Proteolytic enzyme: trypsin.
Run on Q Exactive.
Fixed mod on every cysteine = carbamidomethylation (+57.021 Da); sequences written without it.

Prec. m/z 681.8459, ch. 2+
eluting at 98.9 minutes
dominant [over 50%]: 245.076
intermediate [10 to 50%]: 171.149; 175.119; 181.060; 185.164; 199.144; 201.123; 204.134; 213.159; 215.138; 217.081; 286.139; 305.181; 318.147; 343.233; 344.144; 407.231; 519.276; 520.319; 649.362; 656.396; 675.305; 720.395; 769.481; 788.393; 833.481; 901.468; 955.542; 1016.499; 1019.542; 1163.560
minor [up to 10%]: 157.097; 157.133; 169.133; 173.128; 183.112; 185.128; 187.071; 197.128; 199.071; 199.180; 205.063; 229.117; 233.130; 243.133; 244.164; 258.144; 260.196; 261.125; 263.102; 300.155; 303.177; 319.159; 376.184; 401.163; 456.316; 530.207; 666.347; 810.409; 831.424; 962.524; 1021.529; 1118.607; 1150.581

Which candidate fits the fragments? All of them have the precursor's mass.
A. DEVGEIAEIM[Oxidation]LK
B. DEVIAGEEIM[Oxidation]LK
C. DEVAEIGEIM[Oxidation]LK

A
Count the b and y ions that match: 13 for A, 8 for B and 8 for C.

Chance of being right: 0.99
Fragment assignments: 217.081 = a2, 245.076 = b2, 260.196 = y2, 286.139 = internal EVG, 300.155 = internal GEI, 343.233 = y3-64, 344.144 = b3, 401.163 = b4, 407.231 = y3, 456.316 = y4-64, 520.319 = y4, 530.207 = b5, 649.362 = y5, 656.396 = y6-64, 720.395 = y6, 769.481 = y7-64, 833.481 = y7, 955.542 = y9-64, 962.524 = y8, 1019.542 = y9, 1118.607 = y10